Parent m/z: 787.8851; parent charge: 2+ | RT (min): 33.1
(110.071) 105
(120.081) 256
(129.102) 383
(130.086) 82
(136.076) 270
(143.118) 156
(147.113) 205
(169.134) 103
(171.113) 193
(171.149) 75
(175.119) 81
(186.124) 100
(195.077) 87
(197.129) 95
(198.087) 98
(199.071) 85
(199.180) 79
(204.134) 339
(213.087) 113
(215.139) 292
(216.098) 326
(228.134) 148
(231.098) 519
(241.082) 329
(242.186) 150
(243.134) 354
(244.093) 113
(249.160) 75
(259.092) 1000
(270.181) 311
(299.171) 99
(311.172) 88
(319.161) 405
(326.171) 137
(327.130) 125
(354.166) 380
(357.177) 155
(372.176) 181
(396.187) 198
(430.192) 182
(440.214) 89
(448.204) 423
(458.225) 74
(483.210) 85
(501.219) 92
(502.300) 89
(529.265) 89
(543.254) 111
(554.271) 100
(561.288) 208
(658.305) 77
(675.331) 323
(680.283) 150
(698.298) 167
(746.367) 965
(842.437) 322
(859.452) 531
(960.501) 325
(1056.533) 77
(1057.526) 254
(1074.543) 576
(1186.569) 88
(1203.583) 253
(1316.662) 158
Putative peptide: EELENTIANIEN[Deamidated]GK (confident, 99%)
Modified residues: deamidation on N12
Elemental formula: C65H107N17O28
Precursor error: +5.4 ppm
Matched intensity: 73%
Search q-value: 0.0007
Fragment matches: 259.092 b(2), 746.367 y(7), 1074.543 y(10), 859.452 y(8), 231.098 a(2), 448.204 y(4), 319.161 y(3), 129.102 y(1)-H2O, 354.166 b(3)-H2O, 243.134 EL internal, 204.134 y(2), 241.082 b(2)-H2O, 216.098 NT internal, 960.501 y(9), 675.331 y(6), 215.139 TI internal, 1203.583 y(11), 561.288 y(5), 147.113 y(1), 430.192 y(4)-H2O, 372.176 b(3), 698.298 b(6)-H2O, 1316.662 y(12), 357.177 LEN internal, 228.134 NI internal, 244.093 EN internal, 186.124 y(2)-H2O, 299.171 IAN internal, 198.087 NT-H2O internal, 197.129 TI-H2O internal, 501.219 b(4), 529.265 y(10)-NH3^2+, 1186.569 y(11)-NH3, 483.210 b(4)-H2O, 130.086 y(1)-NH3, 658.305 y(6)-NH3, 1056.533 y(10)-H2O, 458.225 LENT internal

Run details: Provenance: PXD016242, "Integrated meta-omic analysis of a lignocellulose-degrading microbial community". Experimental condition: organism: SEM1b microbial consortium (Ruminiclostridium thermocellum, Coprothermobacter proteolyticus, Methanothermobacter thermautotrophicus and others); material: cells from culture; medium: spruce cellulose medium; time: 38 h. enzyme=trypsin. Fragment spectra were generated by HCD and measured on Q Exactive.